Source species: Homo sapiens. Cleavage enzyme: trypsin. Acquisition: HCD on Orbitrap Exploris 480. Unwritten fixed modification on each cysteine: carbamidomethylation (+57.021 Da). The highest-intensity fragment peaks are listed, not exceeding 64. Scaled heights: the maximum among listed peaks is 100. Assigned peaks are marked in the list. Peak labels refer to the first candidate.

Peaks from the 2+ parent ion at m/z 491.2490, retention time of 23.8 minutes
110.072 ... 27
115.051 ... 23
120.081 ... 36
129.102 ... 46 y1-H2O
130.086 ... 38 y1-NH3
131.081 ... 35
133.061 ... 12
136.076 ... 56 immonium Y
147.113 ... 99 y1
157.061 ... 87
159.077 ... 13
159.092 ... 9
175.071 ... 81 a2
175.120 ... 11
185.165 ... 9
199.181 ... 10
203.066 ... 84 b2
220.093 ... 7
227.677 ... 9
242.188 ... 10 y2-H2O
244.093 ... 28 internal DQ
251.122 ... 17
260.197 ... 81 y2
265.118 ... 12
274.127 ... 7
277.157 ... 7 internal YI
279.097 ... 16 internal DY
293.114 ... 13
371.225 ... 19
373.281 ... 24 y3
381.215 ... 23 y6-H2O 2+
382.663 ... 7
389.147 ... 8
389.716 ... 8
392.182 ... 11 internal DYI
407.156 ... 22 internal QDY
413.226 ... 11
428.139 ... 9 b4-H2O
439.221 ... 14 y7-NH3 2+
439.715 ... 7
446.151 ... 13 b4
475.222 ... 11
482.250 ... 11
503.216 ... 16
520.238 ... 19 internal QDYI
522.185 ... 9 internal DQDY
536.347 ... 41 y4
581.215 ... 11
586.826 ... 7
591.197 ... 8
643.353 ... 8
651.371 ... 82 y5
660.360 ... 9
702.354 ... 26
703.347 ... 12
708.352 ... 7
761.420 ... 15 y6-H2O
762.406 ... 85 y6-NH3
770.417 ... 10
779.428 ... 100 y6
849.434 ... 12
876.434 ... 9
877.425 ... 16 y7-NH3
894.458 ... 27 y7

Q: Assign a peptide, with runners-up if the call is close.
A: SDQDYILK
Chance of being right: 99%

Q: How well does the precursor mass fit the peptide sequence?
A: The calculated m/z is 491.2480, so the error is +2.0 ppm.

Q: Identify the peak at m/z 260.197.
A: The ion at m/z 260.197 is y2, corresponding to the last 2 residues (LK), charge 1+.